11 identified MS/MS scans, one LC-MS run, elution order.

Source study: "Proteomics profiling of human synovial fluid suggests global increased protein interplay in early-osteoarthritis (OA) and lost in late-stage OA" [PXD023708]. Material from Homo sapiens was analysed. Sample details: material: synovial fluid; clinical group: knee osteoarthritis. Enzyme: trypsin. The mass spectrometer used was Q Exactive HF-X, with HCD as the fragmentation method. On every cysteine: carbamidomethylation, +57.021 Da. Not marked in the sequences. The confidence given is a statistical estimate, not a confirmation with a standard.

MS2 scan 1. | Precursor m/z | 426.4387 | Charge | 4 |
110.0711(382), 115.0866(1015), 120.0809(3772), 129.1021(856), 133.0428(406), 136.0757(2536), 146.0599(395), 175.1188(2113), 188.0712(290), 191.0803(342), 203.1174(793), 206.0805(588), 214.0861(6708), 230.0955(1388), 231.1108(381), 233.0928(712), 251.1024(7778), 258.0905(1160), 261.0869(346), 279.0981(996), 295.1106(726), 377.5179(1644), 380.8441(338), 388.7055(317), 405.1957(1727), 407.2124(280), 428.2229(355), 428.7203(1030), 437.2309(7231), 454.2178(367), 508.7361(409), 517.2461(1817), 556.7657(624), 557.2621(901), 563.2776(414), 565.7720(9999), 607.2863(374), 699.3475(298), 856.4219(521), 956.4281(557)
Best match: DYFM[Oxidation]PCPGRGHGHR
Assignment confidence: high, 99%
Calculated mass: 1701.7253 Da | Precursor error: +0.3 ppm | Bond coverage: 7 of 13 | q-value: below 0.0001
Peak labels:
y(1)+	175.12
y(5)+	563.28
y(7)++	388.71
y(8)++	437.23
y(9)++	517.25
y(10)++	565.77
y(10)+++	377.52
b(2)+	279.10
y(8)-NH3+	856.42
y(8)-NH3++	428.72
y(9)-NH3++	508.74
y(10)-NH3++	557.26
b(2)-H2O+	261.09
a(2)+	251.10
int(PC-CO)	230.10
int(PC)	258.09
int(FM[Oxidation])	295.11
H immonium	110.07
F immonium	120.08
C(cam) immonium	133.04
Y immonium	136.08

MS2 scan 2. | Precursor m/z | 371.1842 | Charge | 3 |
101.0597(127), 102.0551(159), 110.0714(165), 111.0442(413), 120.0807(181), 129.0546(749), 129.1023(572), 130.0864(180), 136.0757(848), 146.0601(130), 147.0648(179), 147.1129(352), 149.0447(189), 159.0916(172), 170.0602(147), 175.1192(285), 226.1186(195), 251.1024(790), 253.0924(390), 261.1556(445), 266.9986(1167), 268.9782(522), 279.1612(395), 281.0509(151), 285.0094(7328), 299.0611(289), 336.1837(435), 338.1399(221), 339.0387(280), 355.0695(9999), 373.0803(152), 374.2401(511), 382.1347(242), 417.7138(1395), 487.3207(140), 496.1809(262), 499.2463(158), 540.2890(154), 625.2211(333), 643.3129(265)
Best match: DHENELLNK
Assignment confidence: fairly high, 90%
Calculated mass: 1110.5306 Da | Precursor error: +0.2 ppm | Bond coverage: 7 of 8 | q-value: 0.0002
Peak labels:
y(1)+	147.11
y(2)+	261.16
y(3)+	374.24
y(4)+	487.32
b(2)+	253.09
b(3)+	382.13
b(4)+	496.18
b(5)+	625.22
y(1)-H2O+	129.10
y(1)-NH3+	130.09
E immonium	102.06
H immonium	110.07

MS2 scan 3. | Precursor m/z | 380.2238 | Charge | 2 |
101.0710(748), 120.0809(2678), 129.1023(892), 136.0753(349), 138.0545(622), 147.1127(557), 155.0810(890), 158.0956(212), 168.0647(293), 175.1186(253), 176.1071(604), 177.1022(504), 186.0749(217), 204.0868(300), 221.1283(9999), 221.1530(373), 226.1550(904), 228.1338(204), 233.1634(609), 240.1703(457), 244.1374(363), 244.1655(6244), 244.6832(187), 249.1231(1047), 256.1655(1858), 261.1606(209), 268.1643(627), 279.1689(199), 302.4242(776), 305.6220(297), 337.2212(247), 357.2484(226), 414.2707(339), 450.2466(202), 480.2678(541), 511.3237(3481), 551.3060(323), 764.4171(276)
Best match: TFPGIPK
Assignment confidence: high, 99%
Calculated mass: 758.4327 Da | Precursor error: +0.5 ppm | Bond coverage: 5 of 6 | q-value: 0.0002
Peak labels:
y(1)+	147.11
y(2)+	244.17
y(3)+	357.25
y(4)+	414.27
y(5)+	511.32
y(5)++	256.17
b(2)+	249.12
y(1)-H2O+	129.10
y(2)-H2O+	226.16
a(2)+	221.13
int(PG)	155.08
int(PGI)	268.16
F immonium	120.08

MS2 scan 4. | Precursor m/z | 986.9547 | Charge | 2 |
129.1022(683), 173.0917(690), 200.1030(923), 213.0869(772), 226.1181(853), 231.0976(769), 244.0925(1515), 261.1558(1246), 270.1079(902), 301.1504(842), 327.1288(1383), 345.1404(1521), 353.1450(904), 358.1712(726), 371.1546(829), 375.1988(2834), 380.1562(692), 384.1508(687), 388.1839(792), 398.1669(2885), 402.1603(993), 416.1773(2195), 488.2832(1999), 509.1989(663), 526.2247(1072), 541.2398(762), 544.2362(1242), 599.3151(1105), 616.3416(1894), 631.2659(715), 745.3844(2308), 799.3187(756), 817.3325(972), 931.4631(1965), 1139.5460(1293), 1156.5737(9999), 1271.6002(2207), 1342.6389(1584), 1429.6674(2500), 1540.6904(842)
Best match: GGETAQSADPQWEQLNNK
Assignment confidence: high, 99%
Calculated mass: 1971.8922 Da | Precursor error: +1.3 ppm | Bond coverage: 13 of 17 | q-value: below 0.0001
Peak labels:
y(2)+	261.16
y(3)+	375.20
y(4)+	488.28
y(5)+	616.34
y(6)+	745.38
y(7)+	931.46
y(9)+	1156.57
y(10)+	1271.60
y(11)+	1342.64
y(12)+	1429.67
b(3)+	244.09
b(4)+	345.14
b(5)+	416.18
b(6)+	544.24
b(7)+	631.27
b(9)+	817.33
y(1)-H2O+	129.10
y(3)-NH3+	358.17
y(5)-NH3+	599.32
y(9)-NH3+	1139.55
y(13)-NH3+	1540.69
b(4)-H2O+	327.13
b(5)-H2O+	398.17
b(6)-H2O+	526.22
b(9)-H2O+	799.32
a(5)+	388.18
int(TA)	173.09
int(AQ)	200.10
int(DP)	213.09
int(PQ)	226.12
int(ET)	231.10
int(TAQ)	301.15
int(SADP)	371.15
int(QSAD)	402.16
int(PQWE)	541.24

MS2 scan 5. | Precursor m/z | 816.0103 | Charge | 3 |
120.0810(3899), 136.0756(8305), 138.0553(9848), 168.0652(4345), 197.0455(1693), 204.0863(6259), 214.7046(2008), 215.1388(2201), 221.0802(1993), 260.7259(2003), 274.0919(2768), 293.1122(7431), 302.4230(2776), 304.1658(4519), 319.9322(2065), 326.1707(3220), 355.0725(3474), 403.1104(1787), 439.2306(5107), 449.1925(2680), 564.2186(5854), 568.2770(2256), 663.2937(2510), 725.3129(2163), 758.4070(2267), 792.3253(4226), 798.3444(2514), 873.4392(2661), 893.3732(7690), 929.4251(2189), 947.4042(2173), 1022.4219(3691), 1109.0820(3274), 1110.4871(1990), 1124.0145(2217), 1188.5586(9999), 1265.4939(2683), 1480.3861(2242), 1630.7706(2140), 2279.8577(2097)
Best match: KCALEDETYADGAETEVDCNR
Assignment confidence: fairly high, 90%
Calculated mass: 2445.0060 Da | Precursor error: +1.2 ppm | Bond coverage: 9 of 20 | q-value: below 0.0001
Peak labels:
y(3)+	449.19
y(4)+	564.22
y(5)+	663.29
y(6)+	792.33
y(7)+	893.37
y(8)+	1022.42
y(11)+	1265.49
b(8)+	947.40
b(9)+	1110.49
Y immonium	136.08

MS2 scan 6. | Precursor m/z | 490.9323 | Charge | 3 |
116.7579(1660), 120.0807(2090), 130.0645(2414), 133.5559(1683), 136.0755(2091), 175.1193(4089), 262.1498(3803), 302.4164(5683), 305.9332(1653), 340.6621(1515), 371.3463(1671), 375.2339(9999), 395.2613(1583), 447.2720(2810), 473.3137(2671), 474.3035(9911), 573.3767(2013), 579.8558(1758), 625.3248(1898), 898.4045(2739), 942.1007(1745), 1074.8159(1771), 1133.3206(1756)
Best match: IPIEDGSGEVVLSR
Assignment confidence: fairly high, 90%
Calculated mass: 1469.7726 Da | Precursor error: +1.7 ppm | Bond coverage: 6 of 13 | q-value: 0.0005
Peak labels:
y(1)+	175.12
y(2)+	262.15
y(3)+	375.23
y(4)+	474.30
y(5)+	573.38
b(6)+	625.32
b(9)+	898.40

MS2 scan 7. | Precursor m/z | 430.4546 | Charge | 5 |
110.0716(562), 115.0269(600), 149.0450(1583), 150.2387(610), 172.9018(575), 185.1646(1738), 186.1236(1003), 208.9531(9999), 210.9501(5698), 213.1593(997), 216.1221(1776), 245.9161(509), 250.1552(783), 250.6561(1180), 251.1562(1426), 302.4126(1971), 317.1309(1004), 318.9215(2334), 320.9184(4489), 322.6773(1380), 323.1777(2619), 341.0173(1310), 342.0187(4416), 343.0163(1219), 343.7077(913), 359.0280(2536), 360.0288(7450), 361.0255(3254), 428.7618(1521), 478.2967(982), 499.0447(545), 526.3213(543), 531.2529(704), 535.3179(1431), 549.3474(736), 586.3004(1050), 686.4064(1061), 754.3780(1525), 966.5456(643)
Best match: VLDAVRGSPAINVAVHVFRK
Assignment confidence: fairly high, 90%
Calculated mass: 2147.2327 Da | Precursor error: +1.8 ppm | Bond coverage: 7 of 19 | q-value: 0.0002
Peak labels:
y(4)+	549.35
y(5)+	686.41
y(5)++	343.71
y(7)++	428.76
y(8)++	478.30
y(9)++	535.32
b(2)+	213.16
b(10)+	966.55
a(2)+	185.16
H immonium	110.07

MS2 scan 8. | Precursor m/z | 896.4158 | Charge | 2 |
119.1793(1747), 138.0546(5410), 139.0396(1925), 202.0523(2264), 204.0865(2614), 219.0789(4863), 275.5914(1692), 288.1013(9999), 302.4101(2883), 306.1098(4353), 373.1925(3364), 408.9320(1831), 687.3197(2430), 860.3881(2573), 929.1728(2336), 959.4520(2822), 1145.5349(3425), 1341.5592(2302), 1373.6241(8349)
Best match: AM[Oxidation]SIPMWVDNVQCPK
Assignment confidence: fairly high, 90%
Calculated mass: 1790.8154 Da | Precursor error: +0.9 ppm | Bond coverage: 6 of 14 | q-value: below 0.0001
Peak labels:
y(7)+	860.39
y(8)+	959.45
y(9)+	1145.53
y(11)+	1373.62
y(11)++	687.32
b(2)+	219.08
b(3)+	306.11
b(3)-H2O+	288.10

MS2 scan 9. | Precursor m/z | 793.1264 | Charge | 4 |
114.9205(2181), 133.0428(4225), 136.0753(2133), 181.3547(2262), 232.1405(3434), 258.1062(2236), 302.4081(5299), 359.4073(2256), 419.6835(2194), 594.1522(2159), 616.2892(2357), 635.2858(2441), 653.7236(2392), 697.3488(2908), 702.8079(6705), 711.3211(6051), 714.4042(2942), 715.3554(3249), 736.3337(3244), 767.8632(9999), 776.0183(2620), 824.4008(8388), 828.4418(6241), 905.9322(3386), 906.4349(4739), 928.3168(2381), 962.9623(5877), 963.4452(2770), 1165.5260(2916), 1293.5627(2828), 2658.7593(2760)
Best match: DGEKVSVLCQENYLIQEGEEITCKDGR
Assignment confidence: fairly high, 90%
Calculated mass: 3168.4703 Da | Precursor error: +1.9 ppm | Bond coverage: 12 of 26 | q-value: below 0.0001
Peak labels:
y(2)+	232.14
y(5)+	635.29
y(6)+	736.33
y(11)+	1293.56
y(12)++	711.32
y(13)++	767.86
y(14)++	824.40
y(15)++	905.93
y(16)++	962.96
b(6)+	616.29
b(7)+	715.36
b(8)+	828.44
y(12)-NH3++	702.81
b(7)-H2O+	697.35
int(QE)	258.11
C(cam) immonium	133.04
Y immonium	136.08
y(15)++ iso1	906.43

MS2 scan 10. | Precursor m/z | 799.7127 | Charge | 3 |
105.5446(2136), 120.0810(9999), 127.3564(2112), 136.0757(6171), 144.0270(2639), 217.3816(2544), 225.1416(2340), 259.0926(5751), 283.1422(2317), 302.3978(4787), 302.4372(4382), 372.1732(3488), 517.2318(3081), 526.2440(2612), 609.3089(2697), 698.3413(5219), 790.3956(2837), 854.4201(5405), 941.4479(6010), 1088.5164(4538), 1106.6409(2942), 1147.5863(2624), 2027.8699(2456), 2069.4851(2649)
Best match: EEIYFLNTNNAFSGVATYTDK
Assignment confidence: fairly high, 90%
Calculated mass: 2396.1172 Da | Precursor error: -0.4 ppm | Bond coverage: 7 of 20 | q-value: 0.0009
Peak labels:
y(4)+	526.24
y(6)+	698.34
y(8)+	854.42
y(9)+	941.45
y(10)+	1088.52
b(2)+	259.09
b(3)+	372.17
b(4)-H2O+	517.23
F immonium	120.08
Y immonium	136.08

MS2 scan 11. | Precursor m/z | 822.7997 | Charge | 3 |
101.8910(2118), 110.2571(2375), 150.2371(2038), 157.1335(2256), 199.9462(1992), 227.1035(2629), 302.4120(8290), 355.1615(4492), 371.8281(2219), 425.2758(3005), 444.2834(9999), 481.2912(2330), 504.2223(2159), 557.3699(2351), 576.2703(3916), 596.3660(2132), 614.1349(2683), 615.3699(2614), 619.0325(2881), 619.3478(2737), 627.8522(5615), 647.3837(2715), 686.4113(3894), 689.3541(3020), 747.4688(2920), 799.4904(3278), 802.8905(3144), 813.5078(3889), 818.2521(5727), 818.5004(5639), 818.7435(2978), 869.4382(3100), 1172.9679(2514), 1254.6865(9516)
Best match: IADFELPTIIVPEQTIEIPSIK
Assignment confidence: fairly high, 90%
Calculated mass: 2465.3669 Da | Precursor error: +4.2 ppm | Bond coverage: 7 of 21 | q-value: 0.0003
Peak labels:
y(4)+	444.28
y(5)+	557.37
y(6)+	686.41
y(7)+	799.49
y(11)+	1254.69
y(11)++	627.85
b(5)+	576.27
b(6)+	689.35
y(11)-NH3++	619.35
b(8)-H2O+	869.44
a(2)+	157.13
int(PE)	227.10
int(PEQ)	355.16
int(LPTI)	425.28